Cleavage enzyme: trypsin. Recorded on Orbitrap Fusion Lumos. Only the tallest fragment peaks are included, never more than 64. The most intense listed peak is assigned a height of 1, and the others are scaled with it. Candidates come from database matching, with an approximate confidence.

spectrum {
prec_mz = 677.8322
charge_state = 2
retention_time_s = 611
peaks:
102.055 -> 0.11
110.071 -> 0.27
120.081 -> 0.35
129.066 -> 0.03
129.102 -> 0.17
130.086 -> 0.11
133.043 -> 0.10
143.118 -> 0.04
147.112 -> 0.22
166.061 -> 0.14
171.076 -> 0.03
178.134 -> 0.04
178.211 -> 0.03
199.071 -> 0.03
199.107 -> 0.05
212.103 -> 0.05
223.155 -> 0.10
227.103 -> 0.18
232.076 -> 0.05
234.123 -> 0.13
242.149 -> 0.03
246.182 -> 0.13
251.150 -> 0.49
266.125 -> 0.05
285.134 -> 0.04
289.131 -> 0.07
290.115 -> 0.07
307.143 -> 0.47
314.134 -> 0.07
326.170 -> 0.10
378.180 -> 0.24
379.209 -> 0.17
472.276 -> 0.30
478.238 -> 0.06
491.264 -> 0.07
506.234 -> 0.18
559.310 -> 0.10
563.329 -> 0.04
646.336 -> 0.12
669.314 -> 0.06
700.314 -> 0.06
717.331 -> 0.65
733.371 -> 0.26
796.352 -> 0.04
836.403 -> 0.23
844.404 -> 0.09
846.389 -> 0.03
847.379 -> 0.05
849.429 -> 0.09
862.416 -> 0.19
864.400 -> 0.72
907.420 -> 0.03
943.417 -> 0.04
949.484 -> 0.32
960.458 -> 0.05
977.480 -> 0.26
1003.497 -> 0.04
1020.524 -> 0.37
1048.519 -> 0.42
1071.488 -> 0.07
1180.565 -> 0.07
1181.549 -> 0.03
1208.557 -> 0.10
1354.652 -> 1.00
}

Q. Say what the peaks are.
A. 1354.65 = parent | 864.40 = b7 | 717.33 = b6 | 307.14 = y2 | 1048.52 = b9 | 1020.52 = a9 | 120.08 = immonium F | 949.48 = a8 | 977.48 = b8 | 378.18 = y3 | 836.40 = a7 | 147.11 = y1 | 506.23 = b4 | 129.10 = y1-18 | 130.09 = y1-17 | 133.04 = immonium C(cam) | 1208.56 = b10 | 849.43 = y7 | 289.13 = y2-18 | 491.26 = y4 | 290.12 = y2-17 | 478.24 = a4 | 669.31 = parent-17(2+) | 847.38 = b7-17 | 960.46 = b8-17 | 232.08 = int(AC[+57.0215]) | 212.10 = int(PN) | 846.39 = b7-18

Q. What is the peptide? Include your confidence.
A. RDSFPNFLAC[+57.0215]K
Match probability: 99%

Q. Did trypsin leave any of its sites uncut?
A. 1 skipped, after R1.

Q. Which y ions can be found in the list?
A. y1, y2, y3, y4 and y7.